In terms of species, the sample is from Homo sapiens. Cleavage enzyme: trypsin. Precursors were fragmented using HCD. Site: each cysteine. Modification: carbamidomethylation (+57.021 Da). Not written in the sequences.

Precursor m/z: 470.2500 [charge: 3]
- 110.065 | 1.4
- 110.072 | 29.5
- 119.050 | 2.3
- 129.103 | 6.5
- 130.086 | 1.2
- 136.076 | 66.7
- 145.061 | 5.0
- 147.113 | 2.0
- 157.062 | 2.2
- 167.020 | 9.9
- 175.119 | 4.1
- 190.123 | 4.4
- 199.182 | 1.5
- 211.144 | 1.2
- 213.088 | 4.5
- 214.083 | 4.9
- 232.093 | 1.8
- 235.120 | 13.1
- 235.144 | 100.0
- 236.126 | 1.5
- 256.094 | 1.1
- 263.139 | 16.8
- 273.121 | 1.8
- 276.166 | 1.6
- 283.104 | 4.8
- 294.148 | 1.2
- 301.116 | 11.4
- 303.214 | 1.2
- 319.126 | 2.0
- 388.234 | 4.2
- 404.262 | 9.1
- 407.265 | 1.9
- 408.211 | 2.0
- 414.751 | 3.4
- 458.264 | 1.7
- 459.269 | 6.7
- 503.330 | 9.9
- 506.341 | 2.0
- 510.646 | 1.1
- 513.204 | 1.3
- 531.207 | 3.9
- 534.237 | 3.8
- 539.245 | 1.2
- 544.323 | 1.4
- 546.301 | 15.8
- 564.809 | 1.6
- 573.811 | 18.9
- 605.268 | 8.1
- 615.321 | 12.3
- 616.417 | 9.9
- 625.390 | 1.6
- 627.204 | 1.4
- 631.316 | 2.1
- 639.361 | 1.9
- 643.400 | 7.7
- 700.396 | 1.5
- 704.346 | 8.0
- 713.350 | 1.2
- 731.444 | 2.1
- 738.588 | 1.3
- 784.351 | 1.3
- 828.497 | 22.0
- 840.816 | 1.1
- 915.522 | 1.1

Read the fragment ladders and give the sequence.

The precursor m/z of 470.2500 at charge 3+ translates to a neutral mass of 1407.728 Da.

y series, C-terminal end first, starting from the mass of water plus a proton (19.018):
y1 147.113: +128.095 = K
y2 303.214: +156.101 = R
y3 404.262: +101.048 = T
y4 503.330: +99.068 = V
y5 616.417: +113.087 = L/I
y6 731.444: +115.027 = D
y7 828.497: +97.053 = P
y8 915.522: +87.025 = S
Between the last y ion and the whole peptide (MH+): 493.21 = an unresolved gap

So far the sequence reads [493.21]SPDLVTRK, with masses in place of the unread parts. L is written for L/I.

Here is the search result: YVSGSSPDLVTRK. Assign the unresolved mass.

YVSGS accounts for the 493.21 gap (calc. 493.217).
Its calculated mass is 1407.736 Da, and the precursor gives 1407.728.

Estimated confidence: 90%
Fragment assignments:
mz,ion
147.113,y1
303.214,y2
404.262,y3
503.330,y4
616.417,y5
731.444,y6
828.497,y7
414.751,y7^2+
915.522,y8
458.264,y8^2+
573.811,y11^2+
263.139,b2
129.103,y1-H2O
130.086,y1-NH3
564.809,y11-H2O^2+
235.144,a2
145.061,int. SG
213.088,int. PD
214.083,int. SGS-H2O
232.093,int. SGS
319.126,int. SGSS
136.076,imm Y